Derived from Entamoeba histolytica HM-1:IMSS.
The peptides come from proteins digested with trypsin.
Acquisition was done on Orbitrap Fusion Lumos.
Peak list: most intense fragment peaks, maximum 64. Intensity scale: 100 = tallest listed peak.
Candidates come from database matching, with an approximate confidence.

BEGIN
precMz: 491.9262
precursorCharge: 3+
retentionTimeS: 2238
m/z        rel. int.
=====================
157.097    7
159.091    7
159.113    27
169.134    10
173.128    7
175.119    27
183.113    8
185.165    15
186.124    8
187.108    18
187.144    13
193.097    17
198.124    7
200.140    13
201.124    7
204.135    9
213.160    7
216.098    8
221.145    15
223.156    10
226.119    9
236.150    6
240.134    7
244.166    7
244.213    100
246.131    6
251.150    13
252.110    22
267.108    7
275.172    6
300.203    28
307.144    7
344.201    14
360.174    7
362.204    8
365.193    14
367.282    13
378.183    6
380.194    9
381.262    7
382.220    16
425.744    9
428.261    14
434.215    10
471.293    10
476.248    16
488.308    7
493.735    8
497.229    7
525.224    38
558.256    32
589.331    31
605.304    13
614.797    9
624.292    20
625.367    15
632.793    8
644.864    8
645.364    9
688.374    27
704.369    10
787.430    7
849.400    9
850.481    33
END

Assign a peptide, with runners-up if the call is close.
HNLC(cam)VPQHELVK
Probability correct: 0.99
Other possibilities: none in contention

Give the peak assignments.
m/z 252.110: b2
m/z 365.193: b3
m/z 380.194: internal-HEL
m/z 425.744: y7++
m/z 488.308: y4
m/z 493.735: b8++
m/z 497.229: a4
m/z 525.224: b4
m/z 558.256: b9++
m/z 605.304: internal-PQHEL
m/z 614.797: b10++
m/z 624.292: b5
m/z 625.367: y5
m/z 704.369: internal-PQHELV
m/z 849.400: b7
m/z 850.481: y7